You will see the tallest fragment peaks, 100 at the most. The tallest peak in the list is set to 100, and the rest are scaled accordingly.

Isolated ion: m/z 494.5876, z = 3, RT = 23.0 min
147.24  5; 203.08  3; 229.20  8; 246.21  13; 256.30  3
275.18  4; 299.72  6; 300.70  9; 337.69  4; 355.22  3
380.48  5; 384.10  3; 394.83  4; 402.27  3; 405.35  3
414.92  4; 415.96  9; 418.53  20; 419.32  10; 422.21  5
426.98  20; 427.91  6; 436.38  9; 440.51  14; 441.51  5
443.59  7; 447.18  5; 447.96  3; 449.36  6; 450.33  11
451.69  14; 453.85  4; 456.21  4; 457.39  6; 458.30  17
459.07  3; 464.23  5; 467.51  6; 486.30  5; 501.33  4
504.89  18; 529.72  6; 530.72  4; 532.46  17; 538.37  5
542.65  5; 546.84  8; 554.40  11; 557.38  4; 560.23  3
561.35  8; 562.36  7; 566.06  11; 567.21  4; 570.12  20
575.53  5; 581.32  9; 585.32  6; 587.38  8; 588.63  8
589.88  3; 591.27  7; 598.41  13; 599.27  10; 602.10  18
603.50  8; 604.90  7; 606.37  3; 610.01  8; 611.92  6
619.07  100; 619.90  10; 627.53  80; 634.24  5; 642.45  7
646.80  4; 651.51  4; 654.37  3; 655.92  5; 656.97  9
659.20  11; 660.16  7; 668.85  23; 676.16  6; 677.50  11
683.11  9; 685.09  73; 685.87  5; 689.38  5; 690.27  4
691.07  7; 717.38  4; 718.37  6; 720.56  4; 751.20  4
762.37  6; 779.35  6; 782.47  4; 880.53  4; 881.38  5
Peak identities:
* 147.24 = y1 +K
* 246.21 = y2 +V
* 602.10 = y5 +QVE
* 570.12 = y9++
* 627.53 = y10++ +D
* 685.09 = y11++ +D
* 557.38 = b5
* 880.53 = b7 +WH
* 504.89 = b8++ +Q
* 554.40 = b9++ +V
* 619.07 = b10++ +E
* 532.46 = y8-H2O++
* 610.01 = b10-H2O++
* 229.20 = b2 or y2-NH3
Ranking:
* LDDGRWHQVEVK [0.99]
PTMs: none | Elemental formula: C65H100N20O20 | Calculated monoisotopic mass: 1480.7423 Da | Precursor error: -0.9 ppm | Bond coverage: 9 of 11 | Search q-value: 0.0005 | From protein: Sex hormone-binding globulin (SHBG, P04278) | Residues: 124-135 | Measured neutral mass: 1480.741 Da

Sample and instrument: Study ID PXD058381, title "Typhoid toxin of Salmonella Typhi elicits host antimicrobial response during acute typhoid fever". In terms of species, the sample is from Homo sapiens. Sample details: material: blood plasma, immunodepleted of 14 abundant proteins. Proteolysis: trypsin. Mass spectrometer LTQ Orbitrap Elite, fragmentation CID. Fragments were measured at unit resolution, so match them within 0.5 m/z.